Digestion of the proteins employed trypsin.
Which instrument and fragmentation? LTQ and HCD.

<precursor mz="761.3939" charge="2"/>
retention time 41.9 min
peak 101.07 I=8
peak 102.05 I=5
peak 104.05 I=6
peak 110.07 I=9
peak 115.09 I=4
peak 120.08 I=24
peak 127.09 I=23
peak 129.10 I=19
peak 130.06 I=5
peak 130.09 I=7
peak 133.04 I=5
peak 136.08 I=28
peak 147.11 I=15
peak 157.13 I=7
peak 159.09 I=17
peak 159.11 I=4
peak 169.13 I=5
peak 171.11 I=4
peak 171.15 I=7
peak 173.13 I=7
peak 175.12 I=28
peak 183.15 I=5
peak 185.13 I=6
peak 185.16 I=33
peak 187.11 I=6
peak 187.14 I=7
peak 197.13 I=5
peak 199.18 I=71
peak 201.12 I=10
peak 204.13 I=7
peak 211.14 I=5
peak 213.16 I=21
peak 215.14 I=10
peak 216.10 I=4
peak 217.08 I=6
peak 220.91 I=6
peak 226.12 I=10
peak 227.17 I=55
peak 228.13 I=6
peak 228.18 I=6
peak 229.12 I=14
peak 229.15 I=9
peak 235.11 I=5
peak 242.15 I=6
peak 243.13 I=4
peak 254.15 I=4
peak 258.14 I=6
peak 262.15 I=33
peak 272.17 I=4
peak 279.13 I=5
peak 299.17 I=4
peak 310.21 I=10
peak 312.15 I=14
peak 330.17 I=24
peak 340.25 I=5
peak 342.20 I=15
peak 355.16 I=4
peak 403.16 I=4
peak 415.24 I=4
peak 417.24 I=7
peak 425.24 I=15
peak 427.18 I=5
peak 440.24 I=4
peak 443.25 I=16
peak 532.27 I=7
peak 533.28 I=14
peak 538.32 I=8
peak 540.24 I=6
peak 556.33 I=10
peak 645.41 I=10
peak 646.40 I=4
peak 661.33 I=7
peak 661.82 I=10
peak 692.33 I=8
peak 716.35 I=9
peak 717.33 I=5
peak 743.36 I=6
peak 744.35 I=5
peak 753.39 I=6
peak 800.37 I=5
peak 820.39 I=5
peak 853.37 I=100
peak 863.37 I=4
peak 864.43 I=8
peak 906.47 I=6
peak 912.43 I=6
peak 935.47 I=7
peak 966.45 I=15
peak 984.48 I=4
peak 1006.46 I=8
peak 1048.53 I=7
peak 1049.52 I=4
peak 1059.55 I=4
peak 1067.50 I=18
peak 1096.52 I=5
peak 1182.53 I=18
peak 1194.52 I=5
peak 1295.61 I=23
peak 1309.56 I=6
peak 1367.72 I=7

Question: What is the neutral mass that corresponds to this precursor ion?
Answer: Taking the proton mass 1.00728 off the m/z and then multiplying by 2 gives 1520.773 Da.

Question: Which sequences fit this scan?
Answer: LILDTLPSEYDSR
Assignment confidence: almost certain
Alternatives: none

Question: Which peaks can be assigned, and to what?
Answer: 102.05 = Imm-E, 136.08 = Imm-Y, 175.12 = y1, 199.18 = a2, 227.17 = b2, 262.15 = y2, 330.17 = int LDT, 340.25 = b3, 342.20 = int ILD, 427.18 = y7++, 443.25 = int ILDT, 538.32 = b5-H2O, 540.24 = y4, 556.33 = b5, 853.37 = y7, 966.45 = y8, 1067.50 = y9, 1182.53 = y10, 1295.61 = y11

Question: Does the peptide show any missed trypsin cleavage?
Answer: No.

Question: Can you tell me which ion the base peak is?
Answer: m/z 853.37 is due to y7, that is, the last 7 residues (PSEYDSR), charge 1+.

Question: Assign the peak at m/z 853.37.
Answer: The identity of the m/z 853.37 peak is y7: the last 7 residues (PSEYDSR), charge 1+.